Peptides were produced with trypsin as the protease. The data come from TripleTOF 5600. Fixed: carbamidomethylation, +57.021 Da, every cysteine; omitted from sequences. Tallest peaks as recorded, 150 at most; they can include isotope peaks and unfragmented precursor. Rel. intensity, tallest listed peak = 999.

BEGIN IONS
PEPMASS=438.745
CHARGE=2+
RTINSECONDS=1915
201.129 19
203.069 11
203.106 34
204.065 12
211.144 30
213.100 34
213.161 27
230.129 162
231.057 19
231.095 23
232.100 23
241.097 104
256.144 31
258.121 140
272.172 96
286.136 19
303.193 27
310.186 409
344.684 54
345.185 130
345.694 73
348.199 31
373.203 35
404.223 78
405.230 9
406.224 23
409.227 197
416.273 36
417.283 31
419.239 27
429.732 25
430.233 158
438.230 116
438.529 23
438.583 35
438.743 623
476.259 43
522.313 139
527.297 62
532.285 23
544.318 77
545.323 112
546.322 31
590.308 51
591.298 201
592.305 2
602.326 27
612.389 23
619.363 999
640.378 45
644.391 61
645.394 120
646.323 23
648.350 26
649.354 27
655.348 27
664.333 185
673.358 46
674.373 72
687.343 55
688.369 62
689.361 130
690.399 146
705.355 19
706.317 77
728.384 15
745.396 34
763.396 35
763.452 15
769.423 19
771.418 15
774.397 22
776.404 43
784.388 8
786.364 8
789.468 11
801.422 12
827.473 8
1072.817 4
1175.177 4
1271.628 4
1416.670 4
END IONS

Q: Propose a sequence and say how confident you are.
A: WAPLHPR
Conf.: firm, 98%
Lower-ranked matches: nothing close

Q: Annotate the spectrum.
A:
y5	619.36
precursor^2	438.74
y5^2	310.19
y3	409.23
a2	230.13
precursor-NH3^2	430.23
y6	690.40
b2	258.12
y4	522.31
y2	272.17
internal PLH	348.20
internal PL	211.14
y5-NH3	602.33
internal APLH	419.24
precursor-H2O^2	429.73

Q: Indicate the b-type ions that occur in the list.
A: b2.